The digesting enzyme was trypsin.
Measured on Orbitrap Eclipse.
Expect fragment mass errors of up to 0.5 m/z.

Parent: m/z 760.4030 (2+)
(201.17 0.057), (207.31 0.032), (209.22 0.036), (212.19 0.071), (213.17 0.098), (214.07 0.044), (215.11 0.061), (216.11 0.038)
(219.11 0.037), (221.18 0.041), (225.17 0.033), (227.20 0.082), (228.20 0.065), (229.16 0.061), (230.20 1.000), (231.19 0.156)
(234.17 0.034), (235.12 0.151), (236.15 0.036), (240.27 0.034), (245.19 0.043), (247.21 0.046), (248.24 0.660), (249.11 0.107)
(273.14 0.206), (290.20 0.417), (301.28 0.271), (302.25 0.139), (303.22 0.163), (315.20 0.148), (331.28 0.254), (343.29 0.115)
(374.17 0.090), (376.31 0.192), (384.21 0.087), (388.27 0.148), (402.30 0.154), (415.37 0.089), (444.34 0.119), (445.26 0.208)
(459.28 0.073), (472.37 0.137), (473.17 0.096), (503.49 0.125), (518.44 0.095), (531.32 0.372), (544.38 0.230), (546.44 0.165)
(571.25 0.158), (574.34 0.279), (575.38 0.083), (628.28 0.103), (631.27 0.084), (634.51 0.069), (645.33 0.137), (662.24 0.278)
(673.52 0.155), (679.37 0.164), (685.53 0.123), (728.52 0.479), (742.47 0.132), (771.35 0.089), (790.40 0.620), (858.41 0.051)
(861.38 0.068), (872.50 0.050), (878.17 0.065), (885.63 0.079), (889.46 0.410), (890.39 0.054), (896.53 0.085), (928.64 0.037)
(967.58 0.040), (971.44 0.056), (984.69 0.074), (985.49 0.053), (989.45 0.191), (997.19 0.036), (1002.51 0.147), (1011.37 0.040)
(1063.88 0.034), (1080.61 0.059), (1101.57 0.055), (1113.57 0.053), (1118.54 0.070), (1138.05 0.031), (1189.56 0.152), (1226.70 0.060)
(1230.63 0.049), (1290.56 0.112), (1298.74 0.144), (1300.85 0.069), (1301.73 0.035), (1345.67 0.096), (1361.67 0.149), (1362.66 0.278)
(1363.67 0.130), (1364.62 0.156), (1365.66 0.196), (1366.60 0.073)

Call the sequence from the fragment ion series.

Neutral mass 1518.791 Da (precursor m/z 760.4030, 2+).

Reading from the C-terminal end, the y series starts at water plus a proton (19.018):
y2 290.20: +271.18 = a mass that would fit D + R
y? 631.27: +341.07 = a gap (residues unknown)
y? 858.41: +227.14 = a mass that would fit A + R, or L/I + N, or Q + V
y? 989.45: +131.04 = M
y? 1118.54: +129.09 = E
y? 1189.56: +71.02 = A
Subtract the last y ion from the whole peptide (MH+): 330.24 = T with the terminal +229.16

The b series goes from the N-terminus, and its starting value is a proton (1.007):
b1 331.28: +330.27 = T with the terminal +229.16
b2 402.30: +71.02 = A
b3 531.32: +129.02 = E
b4 662.24: +130.92 = M
b5 790.40: +128.16 = Q
b6 889.46: +99.06 = V
b7 1002.51: +113.05 = L/I
b9 1230.63: +228.12 = a mass that would fit D + L/I, or E + V, or M + P, or N + N
b10 1345.67: +115.04 = D
Last b -> MH+ - H2O (whole peptide): 156.12 = R

Sequence with mass gaps: [TMT6plex]-TAEMQVL{228.12}DR. I and L are not distinguished.

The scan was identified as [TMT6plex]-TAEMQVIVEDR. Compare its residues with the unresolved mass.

The gap of 228.12 is VE, calculated 228.111.
Total: 1518.791 Da calculated, 1518.791 Da from the precursor.

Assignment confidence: 0.99
Peak assignments: 790.40 is b5+, 290.20 is y2+, 889.46 is b6+, 531.32 is b3+, 662.24 is b4+, 331.28 is b1+, 273.14 is y2-NH3+, 989.45 is y8+, 303.22 is a1+, 402.30 is b2+, 1189.56 is y10+, 1002.51 is b7+, 1345.67 is b10+, 374.17 is a2+, 384.21 is b2-H2O+, 631.27 is y5+, 1118.54 is y9+, 971.44 is y8-H2O+, 890.39 is b6+ isotope, 858.41 is y7+, 872.50 is b6-NH3+, 1230.63 is b9+